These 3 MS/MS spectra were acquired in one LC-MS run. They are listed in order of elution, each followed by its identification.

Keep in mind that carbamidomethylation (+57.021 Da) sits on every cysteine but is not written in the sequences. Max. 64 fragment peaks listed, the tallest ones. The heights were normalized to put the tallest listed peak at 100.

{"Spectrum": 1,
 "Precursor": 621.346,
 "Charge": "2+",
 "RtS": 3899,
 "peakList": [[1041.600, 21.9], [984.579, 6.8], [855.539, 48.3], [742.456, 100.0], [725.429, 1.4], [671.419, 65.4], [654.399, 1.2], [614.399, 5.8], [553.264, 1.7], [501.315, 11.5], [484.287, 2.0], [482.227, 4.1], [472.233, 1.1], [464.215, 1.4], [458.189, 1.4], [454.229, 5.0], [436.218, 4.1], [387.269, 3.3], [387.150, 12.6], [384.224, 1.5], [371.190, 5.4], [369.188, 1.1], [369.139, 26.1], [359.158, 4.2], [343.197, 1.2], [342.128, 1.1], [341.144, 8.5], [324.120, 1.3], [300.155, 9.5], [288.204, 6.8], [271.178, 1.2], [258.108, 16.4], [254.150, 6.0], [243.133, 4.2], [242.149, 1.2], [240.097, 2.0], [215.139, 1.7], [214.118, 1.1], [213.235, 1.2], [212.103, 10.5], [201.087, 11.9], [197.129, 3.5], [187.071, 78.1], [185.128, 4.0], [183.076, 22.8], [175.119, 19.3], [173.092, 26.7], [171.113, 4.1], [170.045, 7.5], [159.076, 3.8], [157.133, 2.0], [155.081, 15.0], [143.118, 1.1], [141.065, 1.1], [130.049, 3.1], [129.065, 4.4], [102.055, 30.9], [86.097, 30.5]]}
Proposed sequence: EAGEIAGLNVLR - high
Formula: C53H92N16O18; Bond coverage: 10 of 11; Neutral mass: 1240.677 Da
Assigned peaks: y1 +R at 175.119 | y2 +L at 288.204 | y3 +V at 387.269 | y4 +N at 501.315 | y5 +L at 614.399 | y6 +G at 671.419 | y7 +A at 742.456 | y8 +I at 855.539 | y9 +E at 984.579 | y10 +G at 1041.600 | b2 +EA at 201.087 | b3 +G at 258.108 | b4 +E at 387.150 | y2-17 at 271.178 | y4-17 at 484.287 | y6-17 at 654.399 | y7-17 at 725.429 | b2-18 at 183.076 | b3-18 at 240.097 | b4-18 at 369.139 | b5-18 at 482.227 | b6-18 at 553.264 | a1 at 102.055 | a2 at 173.092 | a4 at 359.158 | int AG at 129.065 | int GL-28 at 143.118 | int IA-28 at 157.133 | int GE-28 at 159.076 | int GL at 171.113 | int IA at 185.128 | int GE at 187.071 | int NV at 214.118 | int EI-28 at 215.139 | int IAG at 242.149 | int EI at 243.133 | int GEI at 300.155 | int AGEI at 371.190 | int GLNV at 384.224 | immonium L/I at 86.097

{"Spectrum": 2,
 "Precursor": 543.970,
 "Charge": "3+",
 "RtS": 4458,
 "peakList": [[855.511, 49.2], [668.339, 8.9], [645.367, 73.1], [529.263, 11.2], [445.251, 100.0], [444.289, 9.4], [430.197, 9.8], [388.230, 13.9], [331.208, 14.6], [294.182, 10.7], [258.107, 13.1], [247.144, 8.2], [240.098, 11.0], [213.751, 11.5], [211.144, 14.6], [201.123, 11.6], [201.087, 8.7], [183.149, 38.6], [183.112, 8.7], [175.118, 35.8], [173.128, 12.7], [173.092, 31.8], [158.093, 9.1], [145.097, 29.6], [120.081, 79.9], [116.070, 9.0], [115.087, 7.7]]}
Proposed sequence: TAEQVFVPLTVGGGVR - high
Formula: C73H120N20O22; Bond coverage: 9 of 15; Protein match: Imidazole glycerol phosphate synthase subunit HisF (hisF, A0ACD4BB62); Neutral mass: 1628.888 Da
Assigned peaks: y1 +R at 175.118 | y3 +GV at 331.208 | y4 +G at 388.230 | y5 +G at 445.251 | y7 +TV at 645.367 | y9 +PL at 855.511 | b2 +TA at 173.092 | b4 +EQ at 430.197 | b5 +V at 529.263 | y1-17 at 158.093 | a2 at 145.097 | int TV-28 at 173.128 | int TV-18 at 183.112 | int PL-28 at 183.149 | int AE at 201.087 | int TV at 201.123 | int PL at 211.144 | int EQ-18 at 240.098 | int VF at 247.144 | int EQ at 258.107 | immonium F at 120.081

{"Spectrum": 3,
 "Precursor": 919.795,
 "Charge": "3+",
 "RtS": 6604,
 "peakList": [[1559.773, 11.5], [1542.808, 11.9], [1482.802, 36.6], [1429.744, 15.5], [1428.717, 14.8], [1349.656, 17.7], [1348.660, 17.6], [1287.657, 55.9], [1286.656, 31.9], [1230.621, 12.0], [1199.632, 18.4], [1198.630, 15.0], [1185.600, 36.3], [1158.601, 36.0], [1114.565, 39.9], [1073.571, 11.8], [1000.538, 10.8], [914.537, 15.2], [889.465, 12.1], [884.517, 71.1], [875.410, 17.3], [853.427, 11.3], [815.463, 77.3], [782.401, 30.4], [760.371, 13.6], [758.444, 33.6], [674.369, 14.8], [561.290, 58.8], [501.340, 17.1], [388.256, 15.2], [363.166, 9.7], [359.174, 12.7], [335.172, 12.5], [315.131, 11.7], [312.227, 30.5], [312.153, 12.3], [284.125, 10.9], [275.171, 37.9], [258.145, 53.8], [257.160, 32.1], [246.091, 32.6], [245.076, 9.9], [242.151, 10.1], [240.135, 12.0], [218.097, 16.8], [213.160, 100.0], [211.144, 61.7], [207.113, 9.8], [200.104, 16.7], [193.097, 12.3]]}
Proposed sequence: AAGYFSALSTTEPLYADDPLLGEVEK - fairly high
Formula: C125H189N27O43; Bond coverage: 8 of 25; Neutral mass: 2756.363 Da
Assigned peaks: y5 at 561.290 | y6 +L at 674.369 | y8 +PL at 884.517 | y10 +DD at 1114.565 | y11 +A at 1185.600 | y12 +Y at 1348.660 | y23(3+) at 853.427 | b3 +AAG at 200.104 | b4 +Y at 363.166 | y2-18 at 258.145 | a4 at 335.172 | y12 iso1 at 1349.656

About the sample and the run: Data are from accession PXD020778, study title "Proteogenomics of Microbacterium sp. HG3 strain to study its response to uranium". The biological source of the sample is Microbacterium sp. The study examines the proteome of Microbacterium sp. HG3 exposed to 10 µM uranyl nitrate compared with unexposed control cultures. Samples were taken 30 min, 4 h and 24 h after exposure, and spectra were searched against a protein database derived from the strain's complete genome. Experimental condition: strain: HG3. Digested with trypsin. Measurements were performed with Q Exactive HF as the instrument.